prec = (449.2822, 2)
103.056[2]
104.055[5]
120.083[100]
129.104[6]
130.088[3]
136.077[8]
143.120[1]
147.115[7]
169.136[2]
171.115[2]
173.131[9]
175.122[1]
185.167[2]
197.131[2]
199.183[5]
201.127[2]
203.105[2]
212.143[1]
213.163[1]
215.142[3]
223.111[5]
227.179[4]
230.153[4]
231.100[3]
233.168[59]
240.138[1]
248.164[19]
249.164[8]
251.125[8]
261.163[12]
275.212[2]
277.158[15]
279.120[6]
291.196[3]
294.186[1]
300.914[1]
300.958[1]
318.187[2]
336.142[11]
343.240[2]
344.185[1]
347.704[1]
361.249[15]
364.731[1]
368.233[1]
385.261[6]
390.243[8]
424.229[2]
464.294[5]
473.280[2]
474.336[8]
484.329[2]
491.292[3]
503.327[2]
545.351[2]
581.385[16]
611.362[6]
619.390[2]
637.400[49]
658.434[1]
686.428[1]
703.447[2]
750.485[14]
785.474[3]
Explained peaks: 147.115 -> y1; 248.164 -> y2; 361.249 -> y3; 474.336 -> y4; 637.400 -> y5; 750.485 -> y6; 261.163 -> b2; 424.229 -> b3; 129.104 -> y1-18; 130.088 -> y1-17; 230.153 -> y2-18; 343.240 -> y3-18; 619.390 -> y5-18; 233.168 -> a2; 197.131 -> int LT-18; 199.183 -> int LL-28; 215.142 -> int LT; 227.179 -> int LL; 249.164 -> int LY-28; 277.158 -> int LY; 390.243 -> int LYL; 491.292 -> int YLLT; 503.327 -> int LYLL; 120.083 -> imm(F); 136.077 -> imm(Y)
Interpretation: FLYLLTK (prob. 0.99)
Formula: C46H72N8O10
Precursor mass error: +14.1 ppm
Matched intensity: 74%
Backbone bonds with an ion: 6 of 6
Neutral mass: 896.550 Da
Order not fixed by the main ion series: none
Further peaks fit a co-eluting peptide: LGFPVPIR (2+), giving 171.115 -> b2; 175.122 -> y1; 318.187 -> b3; 385.261 -> y3; 484.329 -> y4; 581.385 -> y5; 611.362 -> b6; 785.474 -> y7

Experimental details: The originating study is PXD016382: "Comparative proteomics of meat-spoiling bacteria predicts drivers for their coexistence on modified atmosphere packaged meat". The sample: material: bacterial cells; medium: meat simulation medium; time: exponential growth phase. Protease used: trypsin. Acquired on Q Exactive HF-X with HCD.